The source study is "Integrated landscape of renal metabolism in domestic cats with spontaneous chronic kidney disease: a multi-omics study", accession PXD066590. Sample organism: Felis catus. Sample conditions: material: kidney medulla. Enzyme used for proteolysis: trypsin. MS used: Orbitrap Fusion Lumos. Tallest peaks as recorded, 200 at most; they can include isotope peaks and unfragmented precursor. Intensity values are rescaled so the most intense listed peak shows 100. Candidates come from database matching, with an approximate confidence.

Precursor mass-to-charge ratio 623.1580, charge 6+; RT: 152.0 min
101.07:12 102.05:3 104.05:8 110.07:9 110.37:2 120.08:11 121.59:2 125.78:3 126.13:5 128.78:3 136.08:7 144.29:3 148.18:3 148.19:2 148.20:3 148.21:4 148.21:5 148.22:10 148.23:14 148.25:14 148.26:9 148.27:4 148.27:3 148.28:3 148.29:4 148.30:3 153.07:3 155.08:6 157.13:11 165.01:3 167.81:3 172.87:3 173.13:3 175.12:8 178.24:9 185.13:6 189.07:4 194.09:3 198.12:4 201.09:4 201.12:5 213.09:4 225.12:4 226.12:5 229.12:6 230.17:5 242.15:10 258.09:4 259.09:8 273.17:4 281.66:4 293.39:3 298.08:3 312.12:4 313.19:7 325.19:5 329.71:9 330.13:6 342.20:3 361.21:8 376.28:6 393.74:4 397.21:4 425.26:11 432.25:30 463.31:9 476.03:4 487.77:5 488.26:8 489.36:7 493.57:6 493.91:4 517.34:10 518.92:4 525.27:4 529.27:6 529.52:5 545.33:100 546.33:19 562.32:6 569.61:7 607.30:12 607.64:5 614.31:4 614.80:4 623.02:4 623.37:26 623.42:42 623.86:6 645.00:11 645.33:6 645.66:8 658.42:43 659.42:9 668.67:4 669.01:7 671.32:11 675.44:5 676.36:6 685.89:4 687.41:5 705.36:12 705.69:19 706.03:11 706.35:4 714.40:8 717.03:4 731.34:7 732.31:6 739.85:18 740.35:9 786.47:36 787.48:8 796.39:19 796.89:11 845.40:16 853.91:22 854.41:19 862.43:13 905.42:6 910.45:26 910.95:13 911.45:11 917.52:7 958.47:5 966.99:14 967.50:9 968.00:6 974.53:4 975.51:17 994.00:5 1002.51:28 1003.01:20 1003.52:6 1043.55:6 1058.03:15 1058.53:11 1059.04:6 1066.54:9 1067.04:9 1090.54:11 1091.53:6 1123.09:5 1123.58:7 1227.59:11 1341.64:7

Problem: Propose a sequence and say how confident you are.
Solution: [+229.1629]-MALIQMGSVEEAIQALIDLHNHDLGENHHLR - 0.99

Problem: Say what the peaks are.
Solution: 101.07 -> imm Q, 102.05 -> imm E, 104.05 -> imm M, 110.07 -> imm H, 126.13 -> reporter ion, 157.13 -> internal AL-28, 175.12 -> y1, 185.13 -> internal AL, 189.07 -> internal MG, 201.09 -> internal EA, 201.12 -> internal VE-28, 229.12 -> internal VE, 230.17 -> whole tag, 242.15 -> internal IQ, 259.09 -> internal EE, 281.66 -> y4^2+, 312.12 -> internal EEA-18, 313.19 -> internal AIQ, 330.13 -> internal EEA, 342.20 -> internal LID, 361.21 -> b1, 425.26 -> y3, 432.25 -> b2, 488.26 -> y8^2+, 493.57 -> y12^3+, 493.91 -> y12^3+ iso1, 517.34 -> a3, 545.33 -> b3, 546.33 -> b3 iso1, 562.32 -> y4, 569.61 -> y14^3+, 607.30 -> y15^3+, 607.64 -> y15^3+ iso1, 614.31 -> y10^2+, 645.00 -> y16^3+, 645.33 -> y16^3+ iso1, 645.66 -> y16^3+ iso2, 658.42 -> b4, 659.42 -> b4 iso1, 668.67 -> y17^3+, 669.01 -> y17^3+ iso1, 671.32 -> y11^2+, 676.36 -> y5, 731.34 -> y12-17^2+, 739.85 -> y12^2+, 740.35 -> y12^2+ iso1, 786.47 -> b5, 787.48 -> b5 iso1, 796.39 -> y13^2+, 796.89 -> y13^2+ iso1, 845.40 -> y7-17, 853.91 -> y14^2+, 854.41 -> y14^2+ iso1, 862.43 -> y7, 910.45 -> y15^2+, 910.95 -> y15^2+ iso1, 911.45 -> y15^2+ iso2, 917.52 -> b6, 966.99 -> y16^2+, 967.50 -> y16^2+ iso1, 968.00 -> y16^2+ iso2, 974.53 -> b7, 975.51 -> y8, 994.00 -> y17-17^2+, 1002.51 -> y17^2+, 1003.01 -> y17^2+ iso1, 1003.52 -> y17^2+ iso2, 1043.55 -> b8-18, 1058.03 -> y18-17^2+, 1058.53 -> y18-17^2+ iso1, 1059.04 -> y18-17^2+ iso2, 1066.54 -> y18^2+, 1067.04 -> y18^2+ iso1, 1090.54 -> y9, 1123.09 -> y19^2+, 1123.58 -> y19^2+ iso1, 1227.59 -> y10, 1341.64 -> y11